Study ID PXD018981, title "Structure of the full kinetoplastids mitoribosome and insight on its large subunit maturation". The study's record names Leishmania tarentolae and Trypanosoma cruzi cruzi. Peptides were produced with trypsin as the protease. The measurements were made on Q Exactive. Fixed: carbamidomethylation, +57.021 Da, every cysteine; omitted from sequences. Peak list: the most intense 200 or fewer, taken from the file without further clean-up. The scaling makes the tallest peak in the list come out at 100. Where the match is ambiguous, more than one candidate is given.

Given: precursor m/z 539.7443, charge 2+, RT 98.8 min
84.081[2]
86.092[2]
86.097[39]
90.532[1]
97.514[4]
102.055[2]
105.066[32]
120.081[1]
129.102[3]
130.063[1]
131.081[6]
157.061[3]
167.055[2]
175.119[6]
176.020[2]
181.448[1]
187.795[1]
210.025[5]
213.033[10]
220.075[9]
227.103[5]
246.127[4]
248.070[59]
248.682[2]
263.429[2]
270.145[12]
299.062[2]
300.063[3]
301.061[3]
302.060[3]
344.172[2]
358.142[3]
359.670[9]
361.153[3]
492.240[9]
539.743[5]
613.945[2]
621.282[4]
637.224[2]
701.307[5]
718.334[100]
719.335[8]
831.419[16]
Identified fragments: Imm-L/I at 86.097, Imm-E at 102.055, y(1) at 175.119, a(2) at 220.075, internal PE at 227.103, b(2) at 248.070, y(2)-17 at 344.172, internal PEM at 358.142, y(5)(2+) at 359.670, b(3) at 361.153, y(3) at 492.240, precursor(2+) at 539.743, y(4) at 621.282, y(5)-17 at 701.307, y(5) at 718.334, y(5) M+1 at 719.335, y(6) at 831.419
Best candidate: SCIPEMWR [very strong]
Modified residues: only the fixed ones | Error: +0.4 ppm | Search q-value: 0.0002 | Neutral mass: 1077.474 Da | Order taken from the database: S1-C2, M6-W7